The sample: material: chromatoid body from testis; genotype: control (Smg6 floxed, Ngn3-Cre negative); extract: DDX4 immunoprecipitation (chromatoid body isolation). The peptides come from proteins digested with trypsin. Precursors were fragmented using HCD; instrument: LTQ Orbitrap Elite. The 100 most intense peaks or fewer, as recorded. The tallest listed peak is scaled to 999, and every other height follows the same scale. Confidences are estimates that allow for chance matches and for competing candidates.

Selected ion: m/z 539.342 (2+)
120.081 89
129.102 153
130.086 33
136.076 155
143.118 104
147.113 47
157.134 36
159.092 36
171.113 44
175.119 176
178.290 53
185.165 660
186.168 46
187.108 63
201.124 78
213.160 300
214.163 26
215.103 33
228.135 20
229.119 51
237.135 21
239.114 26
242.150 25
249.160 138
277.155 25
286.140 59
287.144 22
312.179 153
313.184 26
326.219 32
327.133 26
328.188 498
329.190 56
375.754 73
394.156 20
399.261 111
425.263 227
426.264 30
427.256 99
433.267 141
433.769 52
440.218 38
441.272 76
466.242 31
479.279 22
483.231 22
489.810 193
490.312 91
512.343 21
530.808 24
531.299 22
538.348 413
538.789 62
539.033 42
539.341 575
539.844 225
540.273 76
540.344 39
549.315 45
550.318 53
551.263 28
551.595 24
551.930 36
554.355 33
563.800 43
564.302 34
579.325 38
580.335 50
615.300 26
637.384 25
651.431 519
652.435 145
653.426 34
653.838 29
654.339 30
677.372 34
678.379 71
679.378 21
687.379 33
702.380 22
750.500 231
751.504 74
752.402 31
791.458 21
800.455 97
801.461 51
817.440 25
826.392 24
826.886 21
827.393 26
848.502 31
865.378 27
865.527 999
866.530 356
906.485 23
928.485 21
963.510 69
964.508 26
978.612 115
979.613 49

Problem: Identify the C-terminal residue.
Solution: Arginine (R).

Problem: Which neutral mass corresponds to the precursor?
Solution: Take the m/z, subtract 1.00728, multiply what remains by 2, and you get 1076.669 Da.

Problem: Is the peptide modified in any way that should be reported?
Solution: No, nothing to report.

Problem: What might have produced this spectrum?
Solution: VLDVLLLHR
Estimated probability: 99%
Other contenders: none close

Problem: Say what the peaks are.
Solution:
| m/z | ion |
|---|---|
| 175.119 | y1 |
| 185.165 | a2 |
| 186.168 | a2 13C |
| 187.108 | int DV-CO |
| 201.124 | int LD-CO |
| 213.160 | b2 |
| 214.163 | b2 13C |
| 215.103 | int DV |
| 229.119 | int LD |
| 312.179 | y2 |
| 313.184 | y2 13C |
| 326.219 | y5(2+) |
| 328.188 | b3 |
| 329.190 | b3 13C |
| 375.754 | y6(2+) |
| 399.261 | a4 |
| 425.263 | y3 |
| 426.264 | y3 13C |
| 427.256 | b4 |
| 433.267 | y7(2+) |
| 433.769 | y7(2+) 13C |
| 441.272 | int LDVL |
| 489.810 | y8(2+) |
| 490.312 | y8(2+) 13C |
| 539.341 | precursor(2+) |
| 539.844 | precursor(2+) 13C |
| 540.344 | precursor(2+) 13C2 |
| 651.431 | y5 |
| 652.435 | y5 13C |
| 653.426 | b6 |
| 750.500 | y6 |
| 751.504 | y6 13C |
| 848.502 | y7-NH3 |
| 865.527 | y7 |
| 866.530 | y7 13C |
| 978.612 | y8 |
| 979.613 | y8 13C |

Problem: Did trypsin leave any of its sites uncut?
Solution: There are none.

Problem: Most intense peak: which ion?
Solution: m/z 865.527 corresponds to y7, i.e. the last 7 residues (DVLLLHR), charge 1+.